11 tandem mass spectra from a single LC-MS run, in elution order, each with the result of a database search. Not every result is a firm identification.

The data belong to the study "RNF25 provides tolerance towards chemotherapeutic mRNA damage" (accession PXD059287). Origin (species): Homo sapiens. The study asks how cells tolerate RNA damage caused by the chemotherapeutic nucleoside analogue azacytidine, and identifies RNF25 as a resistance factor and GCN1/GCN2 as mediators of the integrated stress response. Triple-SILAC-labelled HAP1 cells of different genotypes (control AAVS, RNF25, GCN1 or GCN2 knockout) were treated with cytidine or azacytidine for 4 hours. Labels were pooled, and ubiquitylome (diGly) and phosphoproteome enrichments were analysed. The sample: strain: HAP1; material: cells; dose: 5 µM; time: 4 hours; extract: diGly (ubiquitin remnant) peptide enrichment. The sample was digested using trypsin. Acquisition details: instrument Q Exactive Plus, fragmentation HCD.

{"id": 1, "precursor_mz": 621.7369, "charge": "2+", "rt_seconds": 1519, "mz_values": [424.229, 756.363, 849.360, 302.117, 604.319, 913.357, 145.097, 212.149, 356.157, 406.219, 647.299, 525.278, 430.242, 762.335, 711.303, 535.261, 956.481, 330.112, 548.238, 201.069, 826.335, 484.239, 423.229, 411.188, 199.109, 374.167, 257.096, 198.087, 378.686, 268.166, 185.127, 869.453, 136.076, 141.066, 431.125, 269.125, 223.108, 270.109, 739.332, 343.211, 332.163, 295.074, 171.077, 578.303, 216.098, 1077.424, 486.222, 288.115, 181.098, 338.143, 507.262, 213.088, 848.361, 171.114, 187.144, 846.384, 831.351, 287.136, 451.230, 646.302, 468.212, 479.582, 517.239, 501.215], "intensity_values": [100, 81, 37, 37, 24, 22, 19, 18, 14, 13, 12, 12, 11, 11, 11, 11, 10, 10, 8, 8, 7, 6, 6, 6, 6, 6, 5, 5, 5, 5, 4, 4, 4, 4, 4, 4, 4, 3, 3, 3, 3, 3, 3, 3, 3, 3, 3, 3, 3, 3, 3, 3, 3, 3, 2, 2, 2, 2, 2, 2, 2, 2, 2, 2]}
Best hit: TC[+125.0477]SDYSEM[+15.9949]R[+10.0083]
Probability correct: 80%
Peak labels: 136.076 imm. Y; 185.127 y1; 268.166 y2-CH4SO; 302.117 a2; 330.112 b2; 332.163 y2; 356.157 y5²⁺; 484.239 y4-CH4SO; 548.238 y4; 647.299 y5-CH4SO; 711.303 y5; 762.335 y6-CH4SO; 826.335 y6; 849.360 y7-CH4SO; 913.357 y7; 1077.424 y8-CH4SO

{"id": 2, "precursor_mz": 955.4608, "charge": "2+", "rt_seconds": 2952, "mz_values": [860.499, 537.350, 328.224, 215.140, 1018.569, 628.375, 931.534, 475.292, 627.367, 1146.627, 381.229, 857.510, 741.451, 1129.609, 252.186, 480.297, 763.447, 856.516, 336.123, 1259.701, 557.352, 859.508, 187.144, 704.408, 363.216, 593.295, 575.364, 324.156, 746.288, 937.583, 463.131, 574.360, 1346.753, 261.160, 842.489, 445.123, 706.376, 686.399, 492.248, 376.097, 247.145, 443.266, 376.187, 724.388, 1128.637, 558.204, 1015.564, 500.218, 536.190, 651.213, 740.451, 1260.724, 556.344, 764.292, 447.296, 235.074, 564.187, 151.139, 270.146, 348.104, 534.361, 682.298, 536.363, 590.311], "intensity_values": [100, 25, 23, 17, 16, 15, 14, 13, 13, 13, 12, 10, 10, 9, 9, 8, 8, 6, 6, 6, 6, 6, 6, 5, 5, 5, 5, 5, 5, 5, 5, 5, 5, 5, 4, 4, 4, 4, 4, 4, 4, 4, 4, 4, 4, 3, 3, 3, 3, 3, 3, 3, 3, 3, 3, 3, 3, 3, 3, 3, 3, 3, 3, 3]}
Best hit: TSM[+15.9949]C[+125.0477]SIQSAPPEPATLK[+8.0142]
Probability correct: 90%
Peak labels: 187.144 int. TL-CO; 215.140 int. TL; 235.074 int. SM[+15.9949]; 270.146 int. PAT; 324.156 int. PPE; 336.123 b3; 445.123 int. SM[+15.9949]C[+125.0477]-H2O; 463.131 int. SM[+15.9949]C[+125.0477]; 492.248 int. PPEPA; 537.350 y5; 564.187 b4; 593.295 int. PPEPAT; 651.213 b5; 746.288 b6-H2O; 763.447 y7; 764.292 b6; 842.489 y8-H2O; 860.499 y8; 931.534 y9; 1018.569 y10; 1129.609 y11-NH3; 1146.627 y11; 1259.701 y12; 1346.753 y13

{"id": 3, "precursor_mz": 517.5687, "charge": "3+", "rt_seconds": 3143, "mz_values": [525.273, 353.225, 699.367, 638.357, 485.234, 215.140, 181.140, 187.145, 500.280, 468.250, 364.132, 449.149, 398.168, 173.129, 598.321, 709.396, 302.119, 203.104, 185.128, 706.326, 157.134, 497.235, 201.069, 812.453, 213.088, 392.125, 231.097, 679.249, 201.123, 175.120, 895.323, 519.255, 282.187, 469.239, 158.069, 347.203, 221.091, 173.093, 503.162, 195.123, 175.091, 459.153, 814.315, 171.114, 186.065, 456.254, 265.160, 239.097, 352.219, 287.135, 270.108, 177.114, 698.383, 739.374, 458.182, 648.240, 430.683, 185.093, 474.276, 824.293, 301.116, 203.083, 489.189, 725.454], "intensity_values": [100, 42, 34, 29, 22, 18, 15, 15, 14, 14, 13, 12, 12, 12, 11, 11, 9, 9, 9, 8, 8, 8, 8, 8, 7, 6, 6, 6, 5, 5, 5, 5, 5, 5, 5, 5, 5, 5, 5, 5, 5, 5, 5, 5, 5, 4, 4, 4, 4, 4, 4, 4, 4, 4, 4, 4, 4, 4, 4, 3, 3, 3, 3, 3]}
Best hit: TEC[+125.0477]YGYALGDATR[+6.0201]
Probability correct: 90%
Peak labels: 157.134 int. AL-CO; 171.114 int. LG; 173.093 int. AT; 177.114 y3²⁺; 181.140 y1; 185.128 int. AL; 203.104 a2; 213.088 b2-H2O; 221.091 int. YG; 231.097 b2; 265.160 y2-NH3; 282.187 y2; 353.225 y3; 364.132 int. C[+125.0477]Y-CO; 392.125 int. C[+125.0477]Y; 449.149 int. C[+125.0477]YG; 459.153 b3; 468.250 y4; 525.273 y5; 638.357 y6; 679.249 b5; 709.396 y7; 824.293 b6-H2O; 895.323 b7-H2O

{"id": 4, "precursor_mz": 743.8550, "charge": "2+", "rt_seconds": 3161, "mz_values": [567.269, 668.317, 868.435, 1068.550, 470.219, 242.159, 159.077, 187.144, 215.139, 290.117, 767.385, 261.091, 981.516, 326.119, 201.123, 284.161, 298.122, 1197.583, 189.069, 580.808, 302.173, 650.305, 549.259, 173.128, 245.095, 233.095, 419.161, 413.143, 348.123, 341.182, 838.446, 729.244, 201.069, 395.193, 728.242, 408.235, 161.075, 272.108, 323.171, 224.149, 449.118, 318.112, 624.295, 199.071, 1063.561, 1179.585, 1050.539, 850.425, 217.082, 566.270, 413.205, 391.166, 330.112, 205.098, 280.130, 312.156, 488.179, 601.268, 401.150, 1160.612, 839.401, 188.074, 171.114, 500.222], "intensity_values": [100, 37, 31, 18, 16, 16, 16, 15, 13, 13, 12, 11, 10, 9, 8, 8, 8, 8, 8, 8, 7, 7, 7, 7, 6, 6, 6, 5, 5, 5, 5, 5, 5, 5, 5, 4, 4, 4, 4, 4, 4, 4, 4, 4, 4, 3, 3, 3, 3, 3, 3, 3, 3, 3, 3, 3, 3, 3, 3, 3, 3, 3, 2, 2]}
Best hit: TGMESLTVTPC[+125.0477]SK[+8.0142]
Probability correct: 90%
Peak labels: 159.077 b2; 161.075 int. GM-CO; 173.128 int. SL-CO; 187.144 int. LT-CO; 189.069 int. GM; 199.071 int. ES-H2O; 201.123 int. SL; 215.139 int. LT; 217.082 int. ES; 224.149 y2-H2O; 233.095 int. ME-CO; 242.159 y2; 261.091 int. ME; 272.108 b3-H2O; 284.161 int. SLT-H2O; 290.117 b3; 298.122 int. PC[+125.0477]-CO; 302.173 int. SLT; 318.112 int. GME; 326.119 int. PC[+125.0477]; 330.112 int. MES-H2O; 348.123 int. MES; 391.166 a4; 401.150 b4-H2O; 419.161 b4; 470.219 y3; 488.179 b5-H2O; 549.259 y4-H2O; 567.269 y4; 601.268 b6-H2O; 650.305 y5-H2O; 668.317 y5; 767.385 y6; 850.425 y7-H2O; 868.435 y7; 981.516 y8; 1050.539 y9-H2O; 1068.550 y9; 1179.585 y10-H2O; 1197.583 y10

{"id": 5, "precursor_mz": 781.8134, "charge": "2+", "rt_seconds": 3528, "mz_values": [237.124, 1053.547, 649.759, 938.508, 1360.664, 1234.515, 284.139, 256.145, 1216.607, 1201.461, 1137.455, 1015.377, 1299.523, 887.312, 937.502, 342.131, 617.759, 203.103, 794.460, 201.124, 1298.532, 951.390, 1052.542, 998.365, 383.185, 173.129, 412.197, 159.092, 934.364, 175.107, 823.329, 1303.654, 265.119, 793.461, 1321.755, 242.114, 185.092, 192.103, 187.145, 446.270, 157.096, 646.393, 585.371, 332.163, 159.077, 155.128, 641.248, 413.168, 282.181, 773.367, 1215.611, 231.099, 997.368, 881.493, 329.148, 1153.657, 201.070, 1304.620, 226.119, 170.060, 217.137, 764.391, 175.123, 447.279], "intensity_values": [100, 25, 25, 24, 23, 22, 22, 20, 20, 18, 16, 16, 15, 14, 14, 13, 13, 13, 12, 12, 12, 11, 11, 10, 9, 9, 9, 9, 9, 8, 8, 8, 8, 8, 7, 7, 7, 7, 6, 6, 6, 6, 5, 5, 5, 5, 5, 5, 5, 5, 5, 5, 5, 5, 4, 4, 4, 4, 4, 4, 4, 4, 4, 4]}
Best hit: TYPWQC[+125.0477]M[+15.9949]EC[+125.0477]K[+8.0142]
Probability correct: 90%
Peak labels: 155.128 y1; 159.092 imm. W; 237.124 a2; 265.119 b2; 383.185 y2; 412.197 int. PWQ; 617.759 y8-CH4SO²⁺; 641.248 y4-H2O; 649.759 y8²⁺; 997.368 y6-H2O; 1015.377 y6; 1137.455 y7-CH4SO; 1201.461 y7; 1234.515 y8-CH4SO

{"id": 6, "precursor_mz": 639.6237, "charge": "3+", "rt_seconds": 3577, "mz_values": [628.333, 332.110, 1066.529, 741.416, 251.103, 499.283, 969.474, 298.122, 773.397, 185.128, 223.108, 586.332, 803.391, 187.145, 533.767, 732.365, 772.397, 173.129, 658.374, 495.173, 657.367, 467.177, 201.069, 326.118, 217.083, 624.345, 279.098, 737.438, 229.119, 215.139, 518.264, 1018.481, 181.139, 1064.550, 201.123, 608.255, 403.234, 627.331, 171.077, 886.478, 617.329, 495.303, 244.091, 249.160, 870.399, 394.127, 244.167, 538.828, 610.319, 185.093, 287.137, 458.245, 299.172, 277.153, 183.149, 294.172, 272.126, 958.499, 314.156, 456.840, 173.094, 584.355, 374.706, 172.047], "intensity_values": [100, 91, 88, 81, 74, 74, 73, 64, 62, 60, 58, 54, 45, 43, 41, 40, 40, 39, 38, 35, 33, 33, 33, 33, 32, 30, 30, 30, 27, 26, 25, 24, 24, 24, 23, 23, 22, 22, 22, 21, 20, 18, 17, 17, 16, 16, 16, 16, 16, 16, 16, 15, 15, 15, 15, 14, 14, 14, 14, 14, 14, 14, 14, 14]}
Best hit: TDDYLDQPC[+125.0477]LETVNR[+10.0083]
Probability correct: 90%
Peak labels: 185.128 y1; 217.083 b2; 299.172 y2; 332.110 b3; 394.127 int. DDY; 467.177 a4; 495.173 b4; 499.283 y4; 533.767 y8²⁺; 608.255 b5; 610.319 y5-H2O; 628.333 y5; 741.416 y6; 969.474 y7; 1066.529 y8

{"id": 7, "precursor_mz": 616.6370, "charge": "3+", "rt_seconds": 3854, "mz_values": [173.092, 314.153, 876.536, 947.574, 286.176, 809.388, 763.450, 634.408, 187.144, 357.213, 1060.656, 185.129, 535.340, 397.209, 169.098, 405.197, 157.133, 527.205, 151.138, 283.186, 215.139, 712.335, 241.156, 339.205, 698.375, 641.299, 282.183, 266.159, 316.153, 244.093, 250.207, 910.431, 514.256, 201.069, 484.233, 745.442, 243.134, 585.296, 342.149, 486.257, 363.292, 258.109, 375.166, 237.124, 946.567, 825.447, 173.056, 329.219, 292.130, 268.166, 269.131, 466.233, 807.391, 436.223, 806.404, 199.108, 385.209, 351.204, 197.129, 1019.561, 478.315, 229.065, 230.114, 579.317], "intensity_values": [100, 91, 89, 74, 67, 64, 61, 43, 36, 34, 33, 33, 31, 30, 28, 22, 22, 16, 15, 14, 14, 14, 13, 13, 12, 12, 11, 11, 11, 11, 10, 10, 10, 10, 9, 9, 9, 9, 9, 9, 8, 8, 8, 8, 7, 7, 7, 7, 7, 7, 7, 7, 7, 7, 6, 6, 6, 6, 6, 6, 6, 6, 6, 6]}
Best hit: C[+125.0477]IPALDSLTPANEDQK[+8.0142]
Probability correct: 90%
Peak labels: 201.069 a1; 266.159 y2-NH3; 282.183 int. IPA; 283.186 y2; 314.153 a2; 316.153 int. LDS; 342.149 b2; 397.209 int. PALD; 405.197 y7²⁺; 641.299 y5; 712.335 y6; 809.388 y7; 910.431 y8

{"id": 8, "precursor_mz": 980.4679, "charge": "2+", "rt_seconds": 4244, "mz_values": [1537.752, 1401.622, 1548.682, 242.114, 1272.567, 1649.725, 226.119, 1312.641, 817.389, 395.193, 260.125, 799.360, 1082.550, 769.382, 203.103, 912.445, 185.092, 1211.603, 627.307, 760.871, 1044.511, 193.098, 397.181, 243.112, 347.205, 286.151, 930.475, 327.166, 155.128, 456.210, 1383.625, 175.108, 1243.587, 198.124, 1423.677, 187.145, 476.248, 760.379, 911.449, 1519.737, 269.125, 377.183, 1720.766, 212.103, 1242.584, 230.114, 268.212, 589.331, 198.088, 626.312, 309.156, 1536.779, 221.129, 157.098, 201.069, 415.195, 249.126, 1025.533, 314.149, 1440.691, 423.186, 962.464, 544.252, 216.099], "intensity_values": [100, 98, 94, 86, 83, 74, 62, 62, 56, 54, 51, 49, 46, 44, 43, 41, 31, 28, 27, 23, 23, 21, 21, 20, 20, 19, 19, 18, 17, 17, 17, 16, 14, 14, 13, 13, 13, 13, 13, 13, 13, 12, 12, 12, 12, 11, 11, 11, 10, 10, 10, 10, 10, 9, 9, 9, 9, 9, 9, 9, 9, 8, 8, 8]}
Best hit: TTGYPQTEGLLGDC[+125.0477]MLK[+8.0142]
Probability correct: 90%
Peak labels: 155.128 y1; 175.108 a2; 185.092 b2-H2O; 198.124 int. PQ-CO; 203.103 b2; 212.103 int. QT-H2O; 226.119 int. PQ; 230.114 int. QT; 242.114 b3-H2O; 260.125 b3; 268.212 y2; 309.156 int. PQT-H2O; 327.166 int. PQT; 395.193 a4; 423.186 b4; 456.210 int. PQTE; 626.312 int. PQTEGL; 627.307 y4; 760.379 y13-H2O²⁺; 760.871 y13-NH3²⁺; 769.382 y13²⁺; 799.360 y6; 912.445 y7; 1025.533 y8; 1082.550 y9; 1211.603 y10; 1312.641 y11; 1423.677 y12-NH3; 1440.691 y12; 1519.737 y13-H2O; 1537.752 y13

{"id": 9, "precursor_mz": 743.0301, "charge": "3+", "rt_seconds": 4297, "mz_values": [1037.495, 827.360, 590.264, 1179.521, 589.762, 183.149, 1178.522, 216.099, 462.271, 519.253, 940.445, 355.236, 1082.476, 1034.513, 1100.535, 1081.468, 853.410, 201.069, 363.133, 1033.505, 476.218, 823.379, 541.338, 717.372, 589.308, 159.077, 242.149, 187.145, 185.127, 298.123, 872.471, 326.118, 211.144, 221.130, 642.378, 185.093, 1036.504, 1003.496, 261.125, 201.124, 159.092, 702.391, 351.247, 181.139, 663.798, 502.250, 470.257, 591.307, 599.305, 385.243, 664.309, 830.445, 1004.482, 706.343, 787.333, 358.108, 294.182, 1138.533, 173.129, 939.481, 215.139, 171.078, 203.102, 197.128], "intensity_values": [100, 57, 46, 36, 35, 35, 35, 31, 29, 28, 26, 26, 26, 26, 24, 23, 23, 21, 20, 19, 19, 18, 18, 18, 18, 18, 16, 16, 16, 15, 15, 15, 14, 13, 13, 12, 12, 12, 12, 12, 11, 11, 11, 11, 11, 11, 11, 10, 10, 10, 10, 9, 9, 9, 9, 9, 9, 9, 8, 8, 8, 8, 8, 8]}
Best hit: TNM[+15.9949]LLQLDGSTPIC[+125.0477]EDIGR[+10.0083]
Probability correct: 90%
Peak labels: 185.127 y1; 216.099 b2; 242.149 y2; 355.236 y3; 363.133 b3; 470.257 y4; 476.218 b4; 519.253 y8²⁺; 589.308 b5; 599.305 y5; 717.372 b6; 827.360 y6; 830.445 b7; 940.445 y7; 1037.495 y8; 1138.533 y9

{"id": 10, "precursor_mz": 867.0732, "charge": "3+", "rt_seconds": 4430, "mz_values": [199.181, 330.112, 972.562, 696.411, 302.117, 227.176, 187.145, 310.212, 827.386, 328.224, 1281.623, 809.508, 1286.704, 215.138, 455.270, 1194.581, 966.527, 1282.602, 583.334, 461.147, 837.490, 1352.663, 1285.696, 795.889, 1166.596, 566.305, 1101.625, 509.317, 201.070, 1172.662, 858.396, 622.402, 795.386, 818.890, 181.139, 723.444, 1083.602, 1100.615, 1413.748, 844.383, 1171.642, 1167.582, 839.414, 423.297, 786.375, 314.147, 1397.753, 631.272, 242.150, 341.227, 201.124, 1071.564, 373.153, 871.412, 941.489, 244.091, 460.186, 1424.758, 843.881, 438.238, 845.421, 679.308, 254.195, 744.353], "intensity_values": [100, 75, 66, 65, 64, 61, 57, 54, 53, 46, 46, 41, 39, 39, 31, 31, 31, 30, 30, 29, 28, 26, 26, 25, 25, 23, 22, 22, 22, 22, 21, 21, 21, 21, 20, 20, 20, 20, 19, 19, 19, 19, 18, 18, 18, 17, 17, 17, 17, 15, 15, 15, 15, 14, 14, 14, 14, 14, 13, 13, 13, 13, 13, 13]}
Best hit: TC[+125.0477]MIATISPGM[+15.9949]ASC[+125.0477]ENTLNTLR[+6.0201]
Probability correct: 85%
Peak labels: 181.139 y1; 302.117 a2; 330.112 b2; 373.153 int. PGM[+15.9949]A; 460.186 int. PGM[+15.9949]AS; 461.147 b3; 509.317 y4; 622.402 y5; 723.444 y6; 795.386 y14-CH4SO²⁺; 795.889 y14-CH4SO²⁺ iso1; 827.386 y14²⁺; 837.490 y7; 966.527 y8; 1194.581 y9; 1281.623 y10; 1352.663 y11

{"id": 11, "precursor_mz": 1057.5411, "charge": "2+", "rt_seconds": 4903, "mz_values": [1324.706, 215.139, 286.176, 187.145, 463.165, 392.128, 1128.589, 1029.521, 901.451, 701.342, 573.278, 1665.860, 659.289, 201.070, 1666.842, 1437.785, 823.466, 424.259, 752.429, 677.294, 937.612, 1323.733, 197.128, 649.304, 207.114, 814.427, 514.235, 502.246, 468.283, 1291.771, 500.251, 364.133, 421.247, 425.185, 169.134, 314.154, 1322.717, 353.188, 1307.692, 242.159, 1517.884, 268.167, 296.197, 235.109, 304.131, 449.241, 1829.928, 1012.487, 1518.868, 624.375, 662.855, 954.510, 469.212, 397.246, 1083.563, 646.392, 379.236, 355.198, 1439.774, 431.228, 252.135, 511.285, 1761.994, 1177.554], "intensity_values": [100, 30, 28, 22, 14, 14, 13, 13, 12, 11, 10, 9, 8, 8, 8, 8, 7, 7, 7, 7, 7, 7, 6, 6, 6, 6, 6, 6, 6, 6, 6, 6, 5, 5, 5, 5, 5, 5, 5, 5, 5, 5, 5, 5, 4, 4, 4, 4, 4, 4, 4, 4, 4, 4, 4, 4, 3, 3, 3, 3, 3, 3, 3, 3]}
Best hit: TLAYC[+125.0477]IPVVQSLQAMESK[+8.0142]
Probability correct: 90%
Peak labels: 187.145 a2; 197.128 b2-H2O; 207.114 int. AY-CO; 215.139 b2; 235.109 int. AY; 242.159 y2; 268.167 b3-H2O; 286.176 b3; 296.197 int. PVV; 353.188 y3-H2O; 364.133 int. YC[+125.0477]-CO; 392.128 int. YC[+125.0477]; 421.247 a4; 424.259 int. PVVQ; 431.228 b4-H2O; 449.241 b4; 463.165 int. AYC[+125.0477]; 502.246 y4; 511.285 int. PVVQS; 573.278 y5; 624.375 int. PVVQSL; 649.304 a5; 659.289 b5-H2O; 662.855 y12²⁺; 677.294 b5; 701.342 y6; 814.427 y7; 901.451 y8; 1012.487 y9-NH3; 1029.521 y9; 1128.589 y10; 1307.692 y12-NH3; 1324.706 y12; 1437.785 y13; 1665.860 y14